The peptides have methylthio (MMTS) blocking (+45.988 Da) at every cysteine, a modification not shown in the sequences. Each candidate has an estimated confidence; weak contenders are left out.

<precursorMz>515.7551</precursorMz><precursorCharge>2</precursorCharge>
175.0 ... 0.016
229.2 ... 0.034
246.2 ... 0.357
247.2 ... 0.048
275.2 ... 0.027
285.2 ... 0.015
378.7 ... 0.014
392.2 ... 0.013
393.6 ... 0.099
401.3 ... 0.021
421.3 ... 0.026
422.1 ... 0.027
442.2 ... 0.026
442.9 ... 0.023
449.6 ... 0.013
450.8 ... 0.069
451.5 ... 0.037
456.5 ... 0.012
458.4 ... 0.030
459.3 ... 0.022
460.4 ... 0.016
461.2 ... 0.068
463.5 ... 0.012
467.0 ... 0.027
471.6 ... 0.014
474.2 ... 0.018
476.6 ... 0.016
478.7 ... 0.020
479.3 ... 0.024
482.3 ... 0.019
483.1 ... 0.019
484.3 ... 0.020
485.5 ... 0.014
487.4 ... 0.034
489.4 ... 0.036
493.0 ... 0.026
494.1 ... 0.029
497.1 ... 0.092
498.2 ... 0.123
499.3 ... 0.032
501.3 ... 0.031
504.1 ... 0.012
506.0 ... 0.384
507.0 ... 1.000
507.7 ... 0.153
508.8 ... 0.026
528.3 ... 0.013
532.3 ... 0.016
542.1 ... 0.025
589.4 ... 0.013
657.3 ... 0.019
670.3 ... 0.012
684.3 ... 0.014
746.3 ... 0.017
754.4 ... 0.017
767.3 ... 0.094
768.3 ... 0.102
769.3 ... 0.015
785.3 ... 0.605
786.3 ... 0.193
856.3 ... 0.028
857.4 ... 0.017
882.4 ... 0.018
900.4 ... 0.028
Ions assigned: 507.0 [parent-H2O++], 785.3 [b6], 246.2 [y2], 786.3 [b6 iso1], 768.3 [b6-NH3], 393.6 [b6++], 767.3 [b6-H2O], 489.4 [y4], 229.2 [y2-NH3], 856.3 [b7], 542.1 [b4], 857.4 [b7 iso1], 769.3 [b6-NH3 iso1]
Proposed peptide: QRQEQDAR, probability 95%
Formula: C39H67N17O16
Calculated monoisotopic mass: 1029.4952 Da
Intensity explained: 59%
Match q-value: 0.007
Protein match: 26S proteasome non-ATPase regulatory subunit 4 (BEMITA_LOCUS1728, A0A9P0A1M1)
Residues: 228-235
Observed mass: 1029.496 Da

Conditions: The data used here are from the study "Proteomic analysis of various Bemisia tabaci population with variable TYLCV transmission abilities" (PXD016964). The origin of the sample is Bemisia tabaci. Digestion protease: trypsin. These spectra were measured on LTQ Orbitrap Velos. The fragment scans are low resolution (about ±0.5 m/z).